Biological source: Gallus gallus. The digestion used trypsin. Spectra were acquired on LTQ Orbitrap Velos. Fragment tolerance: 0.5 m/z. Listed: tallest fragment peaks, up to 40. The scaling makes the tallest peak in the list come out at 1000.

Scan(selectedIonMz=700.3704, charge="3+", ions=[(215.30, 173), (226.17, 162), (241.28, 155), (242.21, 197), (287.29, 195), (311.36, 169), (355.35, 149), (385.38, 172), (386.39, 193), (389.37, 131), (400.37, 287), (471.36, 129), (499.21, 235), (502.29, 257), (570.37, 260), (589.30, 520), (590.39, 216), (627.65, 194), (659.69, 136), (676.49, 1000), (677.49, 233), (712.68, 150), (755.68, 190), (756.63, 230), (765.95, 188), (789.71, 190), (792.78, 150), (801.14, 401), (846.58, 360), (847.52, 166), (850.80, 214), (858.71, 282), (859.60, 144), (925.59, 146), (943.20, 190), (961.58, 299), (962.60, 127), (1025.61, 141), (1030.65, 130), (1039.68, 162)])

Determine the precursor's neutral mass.
The value is 2098.089 Da, the product of (m/z − 1.00728) and 3.

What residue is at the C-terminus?
That is lysine (K).

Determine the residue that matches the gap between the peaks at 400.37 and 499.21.
Taking the difference yields 98.84, in agreement with valine (V), residue mass 99.07.

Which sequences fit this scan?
{"ITNAVAPEKDVDGLSSINAGK": "99%"}

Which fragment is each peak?
mz,ion
215.30,b2
389.37,y4
400.37,b4
471.36,a5
499.21,b5
502.29,y5
570.37,b6
589.30,y6
590.39,y6 isotope
627.65,b12++
676.49,y7
677.49,y7 isotope
712.68,b14++
789.71,y8
801.14,y16++
846.58,y9
847.52,y9 isotope
850.80,y17++
943.20,y19++
961.58,y10
962.60,y10 isotope
1039.68,b10

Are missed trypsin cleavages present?
It contains 1, located after K9.

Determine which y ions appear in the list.
y4, y5, y6, y7, y8, y9, y10, y16, y17 and y19.